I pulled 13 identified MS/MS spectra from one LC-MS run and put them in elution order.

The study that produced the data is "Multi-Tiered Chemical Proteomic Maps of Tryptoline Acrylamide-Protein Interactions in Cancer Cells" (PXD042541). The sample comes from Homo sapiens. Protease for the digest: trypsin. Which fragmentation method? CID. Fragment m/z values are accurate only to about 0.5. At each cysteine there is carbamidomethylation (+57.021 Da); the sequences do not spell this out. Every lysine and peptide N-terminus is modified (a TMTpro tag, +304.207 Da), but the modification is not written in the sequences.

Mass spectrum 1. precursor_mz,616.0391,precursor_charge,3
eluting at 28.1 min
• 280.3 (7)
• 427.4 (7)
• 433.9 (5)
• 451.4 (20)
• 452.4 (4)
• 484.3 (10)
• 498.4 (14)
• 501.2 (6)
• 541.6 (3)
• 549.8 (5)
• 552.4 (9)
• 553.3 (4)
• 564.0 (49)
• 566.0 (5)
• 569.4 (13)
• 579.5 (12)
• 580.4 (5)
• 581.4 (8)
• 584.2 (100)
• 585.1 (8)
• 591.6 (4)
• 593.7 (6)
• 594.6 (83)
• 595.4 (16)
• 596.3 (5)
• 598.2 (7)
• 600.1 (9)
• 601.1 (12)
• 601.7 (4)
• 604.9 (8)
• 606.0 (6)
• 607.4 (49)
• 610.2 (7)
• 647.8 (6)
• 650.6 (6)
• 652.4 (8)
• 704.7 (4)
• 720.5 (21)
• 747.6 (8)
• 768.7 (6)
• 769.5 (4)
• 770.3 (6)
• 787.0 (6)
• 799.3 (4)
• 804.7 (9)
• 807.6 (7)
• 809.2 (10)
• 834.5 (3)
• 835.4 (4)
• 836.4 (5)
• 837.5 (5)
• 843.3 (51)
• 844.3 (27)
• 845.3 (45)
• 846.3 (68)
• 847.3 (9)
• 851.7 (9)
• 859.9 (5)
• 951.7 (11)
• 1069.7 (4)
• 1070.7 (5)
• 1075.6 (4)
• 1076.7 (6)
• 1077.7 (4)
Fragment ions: 451.4 -> y1+, 452.4 -> y1+ M+1, 498.4 -> b3++, 552.4 -> y2+, 553.3 -> y2+ M+1, 564.0 -> b4++, 720.5 -> y4+, 851.7 -> y5+
Matches:
  KEEMPATK, 0.90

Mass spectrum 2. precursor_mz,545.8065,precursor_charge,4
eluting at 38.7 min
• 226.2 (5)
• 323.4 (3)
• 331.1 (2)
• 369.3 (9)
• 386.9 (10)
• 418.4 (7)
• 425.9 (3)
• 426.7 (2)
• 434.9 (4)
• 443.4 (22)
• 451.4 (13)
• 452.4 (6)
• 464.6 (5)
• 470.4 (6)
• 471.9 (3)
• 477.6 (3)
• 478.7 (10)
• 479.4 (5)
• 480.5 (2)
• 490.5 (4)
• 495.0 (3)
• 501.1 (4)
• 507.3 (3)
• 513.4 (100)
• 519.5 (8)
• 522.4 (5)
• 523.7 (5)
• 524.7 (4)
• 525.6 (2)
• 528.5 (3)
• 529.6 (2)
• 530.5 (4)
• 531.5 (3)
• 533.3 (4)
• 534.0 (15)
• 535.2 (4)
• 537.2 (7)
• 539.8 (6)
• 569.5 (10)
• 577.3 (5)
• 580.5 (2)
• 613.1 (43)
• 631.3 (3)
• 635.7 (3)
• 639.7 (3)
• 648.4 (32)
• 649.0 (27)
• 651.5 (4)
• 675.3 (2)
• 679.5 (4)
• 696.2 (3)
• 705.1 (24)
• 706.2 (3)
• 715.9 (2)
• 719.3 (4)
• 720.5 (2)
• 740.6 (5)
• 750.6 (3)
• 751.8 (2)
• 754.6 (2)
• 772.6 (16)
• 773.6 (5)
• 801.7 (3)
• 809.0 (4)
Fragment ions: 451.4 -> y3+, 679.5 -> y5+
Matches:
  FPELESLVPNALDYIR, 0.90

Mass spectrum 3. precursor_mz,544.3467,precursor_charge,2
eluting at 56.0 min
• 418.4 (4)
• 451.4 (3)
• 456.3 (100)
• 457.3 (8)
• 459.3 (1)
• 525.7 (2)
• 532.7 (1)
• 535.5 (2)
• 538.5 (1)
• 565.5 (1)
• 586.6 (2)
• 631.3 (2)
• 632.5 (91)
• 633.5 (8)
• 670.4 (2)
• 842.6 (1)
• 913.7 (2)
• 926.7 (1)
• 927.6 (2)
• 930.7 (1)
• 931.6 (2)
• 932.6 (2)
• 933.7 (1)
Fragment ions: 418.4 -> b1+, 456.3 -> y4+, 457.3 -> y4+ M+1, 535.5 -> parent-H2O++, 632.5 -> b3+, 633.5 -> b3+ M+1, 842.6 -> b5+
Matches:
  IVDPLAR, 0.90

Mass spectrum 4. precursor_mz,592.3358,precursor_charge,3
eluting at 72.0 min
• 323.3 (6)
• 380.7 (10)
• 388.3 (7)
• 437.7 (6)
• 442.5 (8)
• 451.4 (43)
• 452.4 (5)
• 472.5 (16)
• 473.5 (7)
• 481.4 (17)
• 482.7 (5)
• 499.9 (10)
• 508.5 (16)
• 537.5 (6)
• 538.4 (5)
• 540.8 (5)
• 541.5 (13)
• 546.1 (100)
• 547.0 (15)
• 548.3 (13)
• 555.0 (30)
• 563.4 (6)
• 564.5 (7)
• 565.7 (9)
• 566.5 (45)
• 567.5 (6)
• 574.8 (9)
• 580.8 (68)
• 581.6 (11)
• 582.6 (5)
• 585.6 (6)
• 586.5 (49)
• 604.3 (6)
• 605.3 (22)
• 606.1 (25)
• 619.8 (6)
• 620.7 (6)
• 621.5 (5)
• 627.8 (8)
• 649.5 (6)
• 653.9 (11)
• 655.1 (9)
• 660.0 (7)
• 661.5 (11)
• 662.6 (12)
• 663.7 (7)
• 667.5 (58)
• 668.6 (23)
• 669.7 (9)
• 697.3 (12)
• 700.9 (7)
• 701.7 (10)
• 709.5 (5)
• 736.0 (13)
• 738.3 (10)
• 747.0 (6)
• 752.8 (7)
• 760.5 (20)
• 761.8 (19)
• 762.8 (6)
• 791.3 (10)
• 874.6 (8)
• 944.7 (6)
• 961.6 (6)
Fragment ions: 451.4 -> y1+, 452.4 -> y1+ M+1, 472.5 -> b6-H2O++, 481.4 -> b6++, 508.5 -> y6++, 546.1 -> b7-H2O++, 555.0 -> b7++, 566.5 -> y2+, 567.5 -> y2+ M+1, 586.5 -> parent-H2O+++, 649.5 -> y3-H2O+, 653.9 -> b9-H2O++, 661.5 -> b3+, 667.5 -> y3+, 668.6 -> y3+ M+1, 760.5 -> b4+, 874.6 -> b5+, 961.6 -> b6+
Matches:
  ENIVNSFTDK, 0.99

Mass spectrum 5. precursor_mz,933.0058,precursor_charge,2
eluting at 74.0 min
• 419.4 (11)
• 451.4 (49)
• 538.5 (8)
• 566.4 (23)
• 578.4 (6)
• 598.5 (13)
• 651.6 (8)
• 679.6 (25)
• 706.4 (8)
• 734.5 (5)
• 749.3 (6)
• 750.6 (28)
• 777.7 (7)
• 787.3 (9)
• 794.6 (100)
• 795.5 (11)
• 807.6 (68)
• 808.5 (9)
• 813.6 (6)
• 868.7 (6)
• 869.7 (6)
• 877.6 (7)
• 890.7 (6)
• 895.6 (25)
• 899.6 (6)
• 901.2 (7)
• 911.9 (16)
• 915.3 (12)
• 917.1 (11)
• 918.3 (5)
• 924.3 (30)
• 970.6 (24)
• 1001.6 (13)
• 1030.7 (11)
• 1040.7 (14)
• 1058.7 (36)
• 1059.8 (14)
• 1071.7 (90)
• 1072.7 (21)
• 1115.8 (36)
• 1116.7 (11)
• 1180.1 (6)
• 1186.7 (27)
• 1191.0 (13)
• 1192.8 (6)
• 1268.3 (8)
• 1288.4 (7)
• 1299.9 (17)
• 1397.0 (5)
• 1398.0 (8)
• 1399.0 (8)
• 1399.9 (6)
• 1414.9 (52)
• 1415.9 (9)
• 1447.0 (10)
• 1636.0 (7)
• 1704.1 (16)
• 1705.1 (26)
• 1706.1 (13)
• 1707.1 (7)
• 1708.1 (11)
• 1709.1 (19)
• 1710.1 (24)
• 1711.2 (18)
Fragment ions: 419.4 -> b1+, 451.4 -> y1+, 538.5 -> a2+, 566.4 -> y2+ or b2+, 651.6 -> a3+, 679.6 -> b3+, 750.6 -> y4+, 777.7 -> b4-NH3+, 794.6 -> b4+, 795.5 -> b4+ M+1, 807.6 -> y5+, 808.5 -> y5+ M+1, 877.6 -> b5-H2O+, 895.6 -> b5+, 924.3 -> parent-H2O++, 970.6 -> y6+, 1030.7 -> a6+, 1040.7 -> b6-H2O+, 1058.7 -> b6+, 1059.8 -> b6+ M+1, 1071.7 -> y7+, 1072.7 -> y7+ M+1, 1115.8 -> b7+, 1116.7 -> b7+ M+1, 1186.7 -> y8+, 1299.9 -> y9+ or b9+, 1414.9 -> b10+, 1415.9 -> b10+ M+1, 1447.0 -> y10+
Matches:
  NFLDTYGPSDK, 0.99

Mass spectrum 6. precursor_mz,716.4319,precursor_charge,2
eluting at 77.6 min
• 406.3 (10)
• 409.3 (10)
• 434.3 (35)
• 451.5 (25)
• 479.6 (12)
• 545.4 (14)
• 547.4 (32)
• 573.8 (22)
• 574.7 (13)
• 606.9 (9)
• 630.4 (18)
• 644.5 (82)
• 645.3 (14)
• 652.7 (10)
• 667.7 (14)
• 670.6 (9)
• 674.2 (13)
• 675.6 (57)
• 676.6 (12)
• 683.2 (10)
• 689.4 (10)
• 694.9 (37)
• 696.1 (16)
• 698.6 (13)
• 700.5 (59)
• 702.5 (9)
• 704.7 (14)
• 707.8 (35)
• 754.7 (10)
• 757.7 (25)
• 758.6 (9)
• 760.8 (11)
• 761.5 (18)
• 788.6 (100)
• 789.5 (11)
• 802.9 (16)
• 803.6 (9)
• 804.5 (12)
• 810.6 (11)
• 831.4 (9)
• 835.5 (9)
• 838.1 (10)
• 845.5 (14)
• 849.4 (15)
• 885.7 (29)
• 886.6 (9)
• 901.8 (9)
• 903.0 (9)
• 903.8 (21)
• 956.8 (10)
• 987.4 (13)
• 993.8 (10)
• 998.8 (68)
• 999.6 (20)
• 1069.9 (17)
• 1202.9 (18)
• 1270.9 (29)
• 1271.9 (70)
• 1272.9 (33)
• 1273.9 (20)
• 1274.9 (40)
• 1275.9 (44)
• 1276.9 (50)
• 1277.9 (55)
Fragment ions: 406.3 -> a1+, 434.3 -> b1+, 547.4 -> y5+ or b2+, 644.5 -> y6+, 645.3 -> y6+ M+1, 675.6 -> b3+, 676.6 -> b3+ M+1, 707.8 -> parent-H2O++, 757.7 -> y7+, 758.6 -> y7+ M+1, 760.8 -> a4+, 788.6 -> b4+, 789.5 -> b4+ M+1, 885.7 -> y8+ or b5+, 956.8 -> b6+, 998.8 -> y9+, 999.6 -> y9+ M+1, 1069.9 -> b7+
Matches:
  ELQIPALSTR, 0.99

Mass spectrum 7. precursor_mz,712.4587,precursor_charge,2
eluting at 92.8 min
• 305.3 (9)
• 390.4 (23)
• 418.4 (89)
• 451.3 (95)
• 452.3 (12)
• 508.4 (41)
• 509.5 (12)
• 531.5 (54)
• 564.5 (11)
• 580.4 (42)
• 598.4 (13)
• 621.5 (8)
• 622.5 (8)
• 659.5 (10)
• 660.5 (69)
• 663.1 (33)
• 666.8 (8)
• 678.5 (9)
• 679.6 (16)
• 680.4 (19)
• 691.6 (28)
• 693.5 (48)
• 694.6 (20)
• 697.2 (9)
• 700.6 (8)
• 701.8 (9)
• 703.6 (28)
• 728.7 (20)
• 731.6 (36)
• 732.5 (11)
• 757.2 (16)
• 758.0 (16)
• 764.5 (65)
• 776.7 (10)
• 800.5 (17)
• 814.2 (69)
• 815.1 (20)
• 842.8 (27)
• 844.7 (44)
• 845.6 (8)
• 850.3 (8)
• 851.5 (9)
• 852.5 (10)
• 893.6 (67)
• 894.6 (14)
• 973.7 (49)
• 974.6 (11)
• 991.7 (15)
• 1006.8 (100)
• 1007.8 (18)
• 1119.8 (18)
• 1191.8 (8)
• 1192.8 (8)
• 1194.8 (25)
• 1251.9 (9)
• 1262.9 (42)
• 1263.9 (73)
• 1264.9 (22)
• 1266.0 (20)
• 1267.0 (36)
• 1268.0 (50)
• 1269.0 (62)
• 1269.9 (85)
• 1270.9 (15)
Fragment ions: 390.4 -> a1+, 418.4 -> b1+, 451.3 -> y1+, 452.3 -> y1+ M+1, 531.5 -> b2+, 580.4 -> y2+, 660.5 -> b3+, 693.5 -> y3+, 694.6 -> y3+ M+1, 731.6 -> b4+, 732.5 -> b4+ M+1, 764.5 -> y4+, 844.7 -> b5+, 845.6 -> b5+ M+1, 893.6 -> y5+, 894.6 -> y5+ M+1, 973.7 -> b6+, 974.6 -> b6+ M+1, 1006.8 -> y6+, 1007.8 -> y6+ M+1
Matches:
  LIEALEK, 0.95

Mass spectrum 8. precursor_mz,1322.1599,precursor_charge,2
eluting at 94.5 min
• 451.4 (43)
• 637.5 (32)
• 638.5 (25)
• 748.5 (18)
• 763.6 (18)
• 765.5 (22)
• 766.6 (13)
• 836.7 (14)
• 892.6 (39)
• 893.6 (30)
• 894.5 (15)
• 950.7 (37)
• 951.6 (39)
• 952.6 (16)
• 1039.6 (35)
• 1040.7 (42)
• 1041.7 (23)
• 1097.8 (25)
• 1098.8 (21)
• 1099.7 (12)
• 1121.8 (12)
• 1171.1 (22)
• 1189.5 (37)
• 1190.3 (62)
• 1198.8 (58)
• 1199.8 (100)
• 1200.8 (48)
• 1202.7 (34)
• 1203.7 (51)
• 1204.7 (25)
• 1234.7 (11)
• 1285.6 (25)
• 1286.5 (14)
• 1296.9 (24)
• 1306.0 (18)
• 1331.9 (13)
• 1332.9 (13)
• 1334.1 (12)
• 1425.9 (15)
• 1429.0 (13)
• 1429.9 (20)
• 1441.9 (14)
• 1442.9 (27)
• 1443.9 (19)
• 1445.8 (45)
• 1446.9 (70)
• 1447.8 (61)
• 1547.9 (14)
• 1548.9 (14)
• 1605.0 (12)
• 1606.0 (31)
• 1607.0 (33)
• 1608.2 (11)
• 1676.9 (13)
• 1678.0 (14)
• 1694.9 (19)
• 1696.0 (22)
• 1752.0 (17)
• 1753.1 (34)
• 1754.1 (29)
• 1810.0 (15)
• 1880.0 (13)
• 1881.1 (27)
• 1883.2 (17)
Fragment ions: 451.4 -> y1+, 637.5 -> y2+, 748.5 -> y3-NH3+, 763.6 -> b4+, 765.5 -> y3+, 766.6 -> y3+ M+1, 892.6 -> b5+, 950.7 -> y5+, 1039.6 -> b6+, 1097.8 -> y6+, 1098.8 -> y6+ M+1, 1198.8 -> y7+, 1202.7 -> b7+, 1441.9 -> y9+, 1445.8 -> b9+, 1605.0 -> y10+, 1676.9 -> b11-NH3+, 1678.0 -> b11-NH3+ M+1, 1752.0 -> y11+, 1881.1 -> y12+
Matches:
  SENQEFYQDTFGQQWK, 0.99

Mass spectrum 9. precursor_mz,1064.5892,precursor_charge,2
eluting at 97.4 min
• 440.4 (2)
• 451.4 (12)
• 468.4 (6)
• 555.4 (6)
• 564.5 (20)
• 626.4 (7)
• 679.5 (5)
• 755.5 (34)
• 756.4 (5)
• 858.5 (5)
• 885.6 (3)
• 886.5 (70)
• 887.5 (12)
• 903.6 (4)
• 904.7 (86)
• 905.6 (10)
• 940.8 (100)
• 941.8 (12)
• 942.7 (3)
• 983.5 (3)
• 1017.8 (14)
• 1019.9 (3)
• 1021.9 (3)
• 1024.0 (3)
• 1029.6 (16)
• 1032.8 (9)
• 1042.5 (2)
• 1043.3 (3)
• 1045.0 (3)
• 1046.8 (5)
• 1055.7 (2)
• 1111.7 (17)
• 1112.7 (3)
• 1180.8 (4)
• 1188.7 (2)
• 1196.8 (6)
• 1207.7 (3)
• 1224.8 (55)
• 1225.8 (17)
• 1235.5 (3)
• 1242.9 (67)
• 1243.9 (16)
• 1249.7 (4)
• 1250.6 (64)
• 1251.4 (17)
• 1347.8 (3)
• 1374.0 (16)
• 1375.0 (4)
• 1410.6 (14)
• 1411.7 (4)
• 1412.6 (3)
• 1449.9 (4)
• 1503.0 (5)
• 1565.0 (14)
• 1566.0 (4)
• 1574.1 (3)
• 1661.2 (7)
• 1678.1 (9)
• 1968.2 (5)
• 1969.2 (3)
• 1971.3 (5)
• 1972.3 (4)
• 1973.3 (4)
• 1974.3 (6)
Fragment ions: 440.4 -> a1+, 451.4 -> y1+, 468.4 -> b1+, 555.4 -> b2+, 564.5 -> y2+, 626.4 -> b3+, 679.5 -> y3+, 755.5 -> b4+, 756.4 -> b4+ M+1, 858.5 -> a5+, 886.5 -> b5+, 887.5 -> b5+ M+1, 904.7 -> y5+, 905.6 -> y5+ M+1, 983.5 -> b6+, 1017.8 -> y6+, 1055.7 -> parent-H2O++, 1111.7 -> b7+, 1112.7 -> b7+ M+1, 1196.8 -> a8+, 1207.7 -> b8-NH3+, 1224.8 -> b8+, 1225.8 -> b8+ M+1, 1242.9 -> y8+, 1243.9 -> y8+ M+1, 1374.0 -> y9+, 1375.0 -> y9+ M+1, 1449.9 -> b10+, 1503.0 -> y10+, 1565.0 -> b11+, 1566.0 -> b11+ M+1, 1574.1 -> y11+, 1678.1 -> b12+
Matches:
  YSAEMPQLPQDLK, 0.99

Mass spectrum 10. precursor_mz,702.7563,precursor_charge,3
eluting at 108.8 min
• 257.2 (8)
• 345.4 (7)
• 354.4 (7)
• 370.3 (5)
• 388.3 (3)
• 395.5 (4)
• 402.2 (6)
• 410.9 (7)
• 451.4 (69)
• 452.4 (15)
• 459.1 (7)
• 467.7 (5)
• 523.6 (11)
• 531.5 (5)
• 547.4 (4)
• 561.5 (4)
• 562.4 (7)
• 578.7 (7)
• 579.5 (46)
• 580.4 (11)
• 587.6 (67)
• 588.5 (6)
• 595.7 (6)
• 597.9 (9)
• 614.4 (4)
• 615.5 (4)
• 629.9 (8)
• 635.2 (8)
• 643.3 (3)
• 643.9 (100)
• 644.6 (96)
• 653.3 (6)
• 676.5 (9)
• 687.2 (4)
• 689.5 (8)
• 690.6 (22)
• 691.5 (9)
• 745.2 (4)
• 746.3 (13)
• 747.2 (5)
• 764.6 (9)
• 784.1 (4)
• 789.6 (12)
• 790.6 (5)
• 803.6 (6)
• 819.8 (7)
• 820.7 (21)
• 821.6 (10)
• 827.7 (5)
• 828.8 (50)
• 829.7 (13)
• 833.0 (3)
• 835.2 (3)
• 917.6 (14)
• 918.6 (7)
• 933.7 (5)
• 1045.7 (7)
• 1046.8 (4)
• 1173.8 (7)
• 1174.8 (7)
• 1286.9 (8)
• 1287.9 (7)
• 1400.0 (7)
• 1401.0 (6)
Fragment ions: 354.4 -> y3++, 410.9 -> y4++, 451.4 -> y1+, 452.4 -> y1+ M+1, 523.6 -> b6++, 531.5 -> y6++, 547.4 -> b2+, 561.5 -> y2-H2O+, 562.4 -> y2-NH3+, 579.5 -> y2+, 580.4 -> y2+ M+1, 587.6 -> b7++, 595.7 -> y7++, 643.9 -> b8++, 676.5 -> b3+, 689.5 -> y3-H2O+, 764.6 -> b10++, 789.6 -> b4+, 790.6 -> b4+ M+1, 803.6 -> y4-NH3+, 820.7 -> y4+, 821.6 -> y4+ M+1, 828.8 -> b11++, 917.6 -> b5+, 918.6 -> b5+ M+1, 933.7 -> y5+, 1045.7 -> b6+, 1046.8 -> b6+ M+1, 1173.8 -> b7+, 1286.9 -> b8+, 1287.9 -> b8+ M+1, 1400.0 -> b9+, 1401.0 -> b9+ M+1
Matches:
  LEEIQQQILQQK, 0.99

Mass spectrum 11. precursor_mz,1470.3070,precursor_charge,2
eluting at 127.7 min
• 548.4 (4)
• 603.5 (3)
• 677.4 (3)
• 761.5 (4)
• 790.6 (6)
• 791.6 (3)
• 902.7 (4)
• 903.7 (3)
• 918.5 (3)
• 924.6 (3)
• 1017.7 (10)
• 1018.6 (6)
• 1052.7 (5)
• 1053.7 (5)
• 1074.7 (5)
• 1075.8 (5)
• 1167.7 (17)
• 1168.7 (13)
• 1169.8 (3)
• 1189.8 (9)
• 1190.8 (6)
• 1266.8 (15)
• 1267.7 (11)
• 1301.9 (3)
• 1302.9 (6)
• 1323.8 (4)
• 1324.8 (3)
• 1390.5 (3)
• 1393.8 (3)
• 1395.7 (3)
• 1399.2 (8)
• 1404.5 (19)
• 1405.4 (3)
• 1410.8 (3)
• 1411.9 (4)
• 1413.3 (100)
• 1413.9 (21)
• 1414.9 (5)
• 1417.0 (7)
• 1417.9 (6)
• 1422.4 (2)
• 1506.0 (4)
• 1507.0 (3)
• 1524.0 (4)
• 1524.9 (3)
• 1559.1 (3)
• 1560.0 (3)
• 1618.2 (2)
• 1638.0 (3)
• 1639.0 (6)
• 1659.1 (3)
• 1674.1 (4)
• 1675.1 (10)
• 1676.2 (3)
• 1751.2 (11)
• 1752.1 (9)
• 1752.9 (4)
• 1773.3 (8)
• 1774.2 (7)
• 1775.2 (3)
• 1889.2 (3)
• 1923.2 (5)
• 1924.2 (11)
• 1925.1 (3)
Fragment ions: 548.4 -> y2+, 603.5 -> b3+, 677.4 -> y3+, 761.5 -> b5+, 790.6 -> y4+, 791.6 -> y4+ M+1, 918.5 -> y5+, 924.6 -> b6+, 1017.7 -> y6+, 1018.6 -> y6+ M+1, 1052.7 -> b7+, 1167.7 -> b8+, 1168.7 -> b8+ M+1, 1189.8 -> y8+, 1190.8 -> y8+ M+1, 1266.8 -> b9+, 1267.7 -> b9+ M+1, 1302.9 -> y9+, 1323.8 -> b10+, 1324.8 -> b10+ M+1, 1393.8 -> b11-NH3+, 1410.8 -> b11+, 1417.0 -> y10+, 1417.9 -> y10+ M+1, 1506.0 -> b12-H2O+, 1524.0 -> b12+, 1524.9 -> b12+ M+1, 1638.0 -> b13+, 1674.1 -> y13+, 1751.2 -> b14+, 1752.1 -> b14+ M+1, 1773.3 -> y14+, 1774.2 -> y14+ M+1, 1923.2 -> b16+
Matches:
  GLQGTYQDVGSLNIGDVQLEKP, 0.99

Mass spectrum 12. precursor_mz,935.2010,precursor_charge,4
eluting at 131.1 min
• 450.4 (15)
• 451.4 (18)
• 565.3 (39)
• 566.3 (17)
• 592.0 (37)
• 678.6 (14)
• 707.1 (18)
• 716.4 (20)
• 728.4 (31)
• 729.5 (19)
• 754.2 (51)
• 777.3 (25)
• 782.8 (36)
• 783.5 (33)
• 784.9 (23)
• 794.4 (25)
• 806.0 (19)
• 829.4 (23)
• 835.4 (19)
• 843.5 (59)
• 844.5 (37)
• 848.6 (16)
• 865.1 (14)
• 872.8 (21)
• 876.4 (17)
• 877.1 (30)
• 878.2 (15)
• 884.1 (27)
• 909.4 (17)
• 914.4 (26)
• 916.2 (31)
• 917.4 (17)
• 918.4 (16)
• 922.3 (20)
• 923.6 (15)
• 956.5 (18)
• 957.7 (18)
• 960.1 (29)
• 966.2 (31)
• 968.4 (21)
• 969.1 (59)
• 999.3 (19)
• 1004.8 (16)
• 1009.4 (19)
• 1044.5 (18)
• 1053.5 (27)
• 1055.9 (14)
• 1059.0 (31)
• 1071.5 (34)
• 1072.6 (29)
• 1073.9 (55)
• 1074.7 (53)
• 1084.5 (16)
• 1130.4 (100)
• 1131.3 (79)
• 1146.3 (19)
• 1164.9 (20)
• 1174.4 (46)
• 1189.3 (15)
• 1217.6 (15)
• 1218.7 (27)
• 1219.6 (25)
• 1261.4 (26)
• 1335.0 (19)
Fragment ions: 450.4 -> y3+, 565.3 -> y4+, 566.3 -> y4+ M+1, 728.4 -> y5+, 729.5 -> y5+ M+1, 794.4 -> b5+, 843.5 -> y6+, 844.5 -> y6+ M+1, 876.4 -> b14++, 916.2 -> b15-H2O++, 956.5 -> y7+, 957.7 -> b6+, 968.4 -> b16++, 1053.5 -> y8-H2O+, 1071.5 -> y8+, 1072.6 -> y8+ M+1, 1073.9 -> b18++, 1130.4 -> b19++, 1218.7 -> y9+, 1219.6 -> y9+ M+1
Matches:
  SAAEMYGSVTEHPSPSPLLSSSFDLDYDFQR, 0.90

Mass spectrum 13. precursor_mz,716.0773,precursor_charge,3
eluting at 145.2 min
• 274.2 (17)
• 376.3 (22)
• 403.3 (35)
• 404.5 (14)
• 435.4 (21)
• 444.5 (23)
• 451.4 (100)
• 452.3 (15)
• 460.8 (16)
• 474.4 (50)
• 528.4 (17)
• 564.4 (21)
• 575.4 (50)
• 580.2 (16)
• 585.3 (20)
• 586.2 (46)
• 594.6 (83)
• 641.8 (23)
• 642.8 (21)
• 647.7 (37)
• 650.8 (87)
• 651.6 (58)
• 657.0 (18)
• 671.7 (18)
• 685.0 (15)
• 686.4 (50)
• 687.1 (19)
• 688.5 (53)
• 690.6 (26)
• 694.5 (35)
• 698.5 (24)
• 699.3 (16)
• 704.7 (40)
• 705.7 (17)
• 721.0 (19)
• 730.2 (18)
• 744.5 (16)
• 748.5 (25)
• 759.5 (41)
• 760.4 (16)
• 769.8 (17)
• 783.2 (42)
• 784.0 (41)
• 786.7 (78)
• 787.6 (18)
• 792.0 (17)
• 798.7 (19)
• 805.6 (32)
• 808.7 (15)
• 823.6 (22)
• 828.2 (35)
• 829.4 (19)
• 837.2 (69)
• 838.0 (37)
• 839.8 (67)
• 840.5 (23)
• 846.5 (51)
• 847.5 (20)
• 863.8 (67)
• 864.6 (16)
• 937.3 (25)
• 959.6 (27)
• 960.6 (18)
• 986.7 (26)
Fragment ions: 274.2 -> y2+, 376.3 -> b1+, 403.3 -> y3+, 474.4 -> y4+, 575.4 -> y5+, 594.6 -> b9++, 650.8 -> b10++, 687.1 -> y13++, 688.5 -> y6+, 694.5 -> b11++, 721.0 -> b12-H2O++, 730.2 -> b12++, 759.5 -> y7+, 760.4 -> y7+ M+1, 786.7 -> b13++, 828.2 -> b14-H2O++, 837.2 -> b14++, 846.5 -> y8+, 847.5 -> y8+ M+1, 863.8 -> b15-H2O++, 937.3 -> b16++, 959.6 -> y9+, 960.6 -> y9+ M+1, 986.7 -> b17++
Matches:
  APLSTLNGEISALTAEVR, 0.99